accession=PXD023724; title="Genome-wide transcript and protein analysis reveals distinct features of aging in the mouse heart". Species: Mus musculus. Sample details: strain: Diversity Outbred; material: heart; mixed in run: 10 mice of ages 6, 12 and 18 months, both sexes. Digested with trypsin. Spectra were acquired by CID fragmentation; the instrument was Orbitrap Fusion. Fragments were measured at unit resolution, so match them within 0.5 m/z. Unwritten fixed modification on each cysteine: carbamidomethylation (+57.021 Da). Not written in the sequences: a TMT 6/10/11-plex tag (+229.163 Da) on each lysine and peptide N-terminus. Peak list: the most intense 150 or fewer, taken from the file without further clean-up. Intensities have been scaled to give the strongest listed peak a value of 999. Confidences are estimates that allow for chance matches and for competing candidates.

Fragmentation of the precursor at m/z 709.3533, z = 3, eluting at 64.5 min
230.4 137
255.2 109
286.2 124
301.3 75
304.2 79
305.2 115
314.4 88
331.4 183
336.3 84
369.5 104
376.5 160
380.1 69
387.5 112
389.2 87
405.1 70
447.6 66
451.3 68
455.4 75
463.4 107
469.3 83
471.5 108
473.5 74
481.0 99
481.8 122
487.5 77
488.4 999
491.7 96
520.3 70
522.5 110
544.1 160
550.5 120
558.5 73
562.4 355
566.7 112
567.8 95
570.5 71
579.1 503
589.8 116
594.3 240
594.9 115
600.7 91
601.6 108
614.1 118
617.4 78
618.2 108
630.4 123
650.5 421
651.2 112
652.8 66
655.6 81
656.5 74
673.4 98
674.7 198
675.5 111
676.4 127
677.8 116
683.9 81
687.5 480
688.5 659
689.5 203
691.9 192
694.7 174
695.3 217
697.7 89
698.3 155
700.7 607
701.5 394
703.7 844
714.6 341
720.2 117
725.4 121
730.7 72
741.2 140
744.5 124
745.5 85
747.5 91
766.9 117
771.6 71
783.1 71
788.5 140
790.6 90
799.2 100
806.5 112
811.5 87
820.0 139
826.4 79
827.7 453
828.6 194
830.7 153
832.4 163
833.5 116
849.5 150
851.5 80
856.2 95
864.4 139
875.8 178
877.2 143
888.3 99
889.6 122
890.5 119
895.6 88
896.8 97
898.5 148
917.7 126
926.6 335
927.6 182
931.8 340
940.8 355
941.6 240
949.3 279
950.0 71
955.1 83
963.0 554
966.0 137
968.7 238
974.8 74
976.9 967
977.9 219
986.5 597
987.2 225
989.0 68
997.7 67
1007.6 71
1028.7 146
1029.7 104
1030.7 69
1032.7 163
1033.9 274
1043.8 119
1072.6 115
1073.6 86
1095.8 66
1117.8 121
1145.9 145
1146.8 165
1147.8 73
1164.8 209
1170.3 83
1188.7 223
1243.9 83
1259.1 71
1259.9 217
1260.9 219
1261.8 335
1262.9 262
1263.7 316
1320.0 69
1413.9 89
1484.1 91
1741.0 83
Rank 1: TCAYTNHTVLPEALER, carrying a sodium ion in place of a proton (+21.982 Da) at an undetermined site, 0.90
Observed mass: 2125.038 Da
Fragment assignments:
286.2	y2-H2O+
304.2	y2+
331.4	b1+
463.4	a2+
473.5	b2-H2O+
488.4	y4+
562.4	b3+
589.8	b8++
651.2	y11++
701.5	y12++
703.7	precursor-H2O+++
725.4	b4+
744.5	b11++
783.1	y13++
820.0	b12++
826.4	b5+
849.5	y7+
898.5	y15++
940.8	b6+
941.6	b6+ isotope
976.9	b15++